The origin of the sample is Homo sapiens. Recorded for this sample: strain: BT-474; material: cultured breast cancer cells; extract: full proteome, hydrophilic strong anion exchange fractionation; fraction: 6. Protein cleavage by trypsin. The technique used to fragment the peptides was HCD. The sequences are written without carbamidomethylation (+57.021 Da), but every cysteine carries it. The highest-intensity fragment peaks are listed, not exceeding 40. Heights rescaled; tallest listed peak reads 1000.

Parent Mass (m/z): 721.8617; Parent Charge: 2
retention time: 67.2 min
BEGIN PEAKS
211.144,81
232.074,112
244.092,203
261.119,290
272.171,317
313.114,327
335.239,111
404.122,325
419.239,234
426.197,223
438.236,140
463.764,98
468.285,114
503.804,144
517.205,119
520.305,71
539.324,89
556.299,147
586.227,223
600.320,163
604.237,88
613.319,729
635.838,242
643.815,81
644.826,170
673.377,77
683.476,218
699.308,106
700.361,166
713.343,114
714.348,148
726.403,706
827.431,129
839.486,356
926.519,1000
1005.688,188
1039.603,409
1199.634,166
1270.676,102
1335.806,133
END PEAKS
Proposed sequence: [Carbamyl]-EACLSILGHFPR [near certain, 99%]
Monoisotopic mass: 1441.7136 Da | Error: -3.3 ppm | Matched intensity: 68% | Source protein: Ribonucleases P/MRP protein subunit POP1 (POP1, Q99575) | Residues: 843-854 | Organism: Homo sapiens | Observed mass: 1441.709 Da
Peak annotations: [(232.074, "internal-AC"), (244.092, "b2"), (272.171, "y2"), (404.122, "b3"), (419.239, "y3"), (463.764, "y8^2"), (517.205, "b4"), (520.305, "y9^2"), (556.299, "y4"), (586.227, "b5-H2O"), (600.320, "y10^2"), (604.237, "b5"), (613.319, "y5"), (635.838, "y11^2"), (699.308, "b6-H2O"), (713.343, "prec-NH3^2"), (726.403, "y6"), (839.486, "y7"), (926.519, "y8"), (1039.603, "y9"), (1199.634, "y10"), (1270.676, "y11")]